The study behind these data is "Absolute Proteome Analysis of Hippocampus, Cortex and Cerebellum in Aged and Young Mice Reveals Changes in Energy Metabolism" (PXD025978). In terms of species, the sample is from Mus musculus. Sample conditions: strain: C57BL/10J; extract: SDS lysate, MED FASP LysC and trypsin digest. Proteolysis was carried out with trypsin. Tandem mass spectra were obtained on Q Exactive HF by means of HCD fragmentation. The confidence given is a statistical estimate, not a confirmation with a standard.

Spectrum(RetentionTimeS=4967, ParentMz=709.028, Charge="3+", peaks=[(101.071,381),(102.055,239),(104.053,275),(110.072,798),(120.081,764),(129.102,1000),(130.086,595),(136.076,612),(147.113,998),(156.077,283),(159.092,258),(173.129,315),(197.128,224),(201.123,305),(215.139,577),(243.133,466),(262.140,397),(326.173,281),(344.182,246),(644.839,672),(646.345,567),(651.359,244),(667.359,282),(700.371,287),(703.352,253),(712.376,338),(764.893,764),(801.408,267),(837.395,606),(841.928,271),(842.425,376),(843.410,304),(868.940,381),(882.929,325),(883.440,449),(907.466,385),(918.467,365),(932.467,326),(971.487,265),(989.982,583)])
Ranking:
1. LETVGWQLNLQMAHSAQAK | highly likely, 90%
Calculated monoisotopic mass: 2124.0786 Da
Explained intensity: 53%
Bond coverage: 7 of 18
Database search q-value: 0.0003
Source protein: COMM domain-containing protein 10 (Commd10, Q8JZY2)
Location: 134-152
Species: Mus musculus
Peak identities: y1+ at 147.113 | y7+ at 712.376 | y8+ at 843.410 | y9+ at 971.487 | y15++ at 841.928 | b2+ at 243.133 | b3+ at 344.182 | b18++ at 989.982 | y1-H2O+ at 129.102 | y1-NH3+ at 130.086 | y2-NH3+ at 201.123 | y16-NH3++ at 882.929 | b3-H2O+ at 326.173 | a2+ at 215.139 | precursor-NH3+++ at 703.352 | immonium Q at 101.071 | immonium E at 102.055 | immonium M at 104.053 | immonium H at 110.072 | immonium W at 159.092 | y15++ isotope at 842.425